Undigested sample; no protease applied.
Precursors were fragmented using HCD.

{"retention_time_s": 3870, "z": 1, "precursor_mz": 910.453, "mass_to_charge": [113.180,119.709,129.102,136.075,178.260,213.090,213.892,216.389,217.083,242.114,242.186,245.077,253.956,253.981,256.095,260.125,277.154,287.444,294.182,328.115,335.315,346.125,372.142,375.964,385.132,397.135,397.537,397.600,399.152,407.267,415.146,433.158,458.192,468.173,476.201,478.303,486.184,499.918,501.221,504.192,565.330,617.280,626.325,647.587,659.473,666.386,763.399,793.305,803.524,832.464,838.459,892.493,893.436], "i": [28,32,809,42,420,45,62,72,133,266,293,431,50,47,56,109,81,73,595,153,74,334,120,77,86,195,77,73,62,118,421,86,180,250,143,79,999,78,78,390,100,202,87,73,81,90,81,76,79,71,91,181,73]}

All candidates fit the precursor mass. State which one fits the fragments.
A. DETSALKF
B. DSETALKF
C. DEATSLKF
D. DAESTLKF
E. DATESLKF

DETSALKF, candidate A. Matched b and y ions by option: 10 for A, 6 for B, 6 for C, 4 for D and 4 for E.

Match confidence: very high
Annotation: 217.083 [a2] | 242.114 [int(TSA-H2O)] | 242.186 [int(LK)] | 245.077 [b2] | 260.125 [int(TSA)] | 294.182 [y2] | 346.125 [b3] | 407.267 [y3] | 415.146 [b4-H2O] | 433.158 [b4] | 476.201 [a5] | 478.303 [y4] | 486.184 [b5-H2O] | 504.192 [b5] | 565.330 [y5] | 617.280 [b6] | 666.386 [y6] | 893.436 [prec-NH3]